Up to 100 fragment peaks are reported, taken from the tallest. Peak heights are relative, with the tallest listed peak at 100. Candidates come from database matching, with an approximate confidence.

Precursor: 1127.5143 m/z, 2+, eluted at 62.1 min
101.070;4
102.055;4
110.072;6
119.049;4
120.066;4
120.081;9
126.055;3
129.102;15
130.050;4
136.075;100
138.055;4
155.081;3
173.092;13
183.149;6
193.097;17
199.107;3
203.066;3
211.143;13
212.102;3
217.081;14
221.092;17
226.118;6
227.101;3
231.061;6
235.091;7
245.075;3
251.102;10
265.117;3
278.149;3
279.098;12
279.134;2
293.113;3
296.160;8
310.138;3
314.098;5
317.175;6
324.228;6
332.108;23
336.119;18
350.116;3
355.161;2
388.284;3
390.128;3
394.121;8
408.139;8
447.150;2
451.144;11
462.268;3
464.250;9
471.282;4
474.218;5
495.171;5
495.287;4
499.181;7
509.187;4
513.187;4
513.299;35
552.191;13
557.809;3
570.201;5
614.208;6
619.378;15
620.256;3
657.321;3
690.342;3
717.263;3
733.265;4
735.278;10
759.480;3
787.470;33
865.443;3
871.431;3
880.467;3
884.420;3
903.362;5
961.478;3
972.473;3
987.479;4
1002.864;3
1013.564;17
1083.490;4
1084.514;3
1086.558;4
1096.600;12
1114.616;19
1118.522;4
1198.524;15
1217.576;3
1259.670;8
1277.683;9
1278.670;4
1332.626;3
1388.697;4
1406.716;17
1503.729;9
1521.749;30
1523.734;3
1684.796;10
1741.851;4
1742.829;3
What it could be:
- IPLPPTPAPETYEDYGYDDT | 98%
Modifications: none
Elemental formula: C103H144N20O37
Backbone bonds with an ion: 14 of 19
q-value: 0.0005
From protein: KH domain-containing, RNA-binding, signal transduction-associated protein 1 (Khdrbs1, Q60749)
Observed mass: 2253.014 Da
Order not fixed by the main ion series: I1-P2, P4-T6, P7-A8, P9-E10
Fragment assignments: 102.055 y1-H2O; 120.066 y1; 136.075 immonium Y; 183.149 a2; 193.097 internal YG-CO; 199.107 internal PT; 203.066 internal DD-CO; 211.143 b2; 217.081 y2-H2O; 221.092 internal YG; 227.101 internal PE; 231.061 internal DD; 235.091 y2; 245.075 internal ED; 251.102 internal DY-CO; 265.117 internal TY; 278.149 internal PPT-H2O; 279.098 internal DY; 293.113 internal YE; 296.160 internal PPT; 324.228 b3; 332.108 y3-H2O; 336.119 internal DYG; 350.116 y3; 390.128 internal YED-H2O; 394.121 internal YDD; 408.139 internal YED; 451.144 internal GYDD; 464.250 internal PPTPA; 495.171 y4-H2O; 499.181 internal DYGY; 509.187 internal TYED; 513.187 y4; 552.191 y5-H2O; 570.201 y5; 619.378 b6; 620.256 internal PETYE; 733.265 y6; 735.278 internal PETYED; 759.480 a8; 787.470 b8; 1013.564 b10; 1096.600 b11-H2O; 1114.616 b11; 1259.670 b12-H2O; 1277.683 b12; 1388.697 b13-H2O; 1406.716 b13; 1503.729 b14-H2O; 1521.749 b14; 1684.796 b15; 1741.851 b16

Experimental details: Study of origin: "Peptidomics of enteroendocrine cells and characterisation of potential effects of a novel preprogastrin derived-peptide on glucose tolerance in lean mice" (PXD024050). Derived from Mus musculus. No enzymatic digestion preceded the measurement of these peptides. The spectra were recorded on Q Exactive.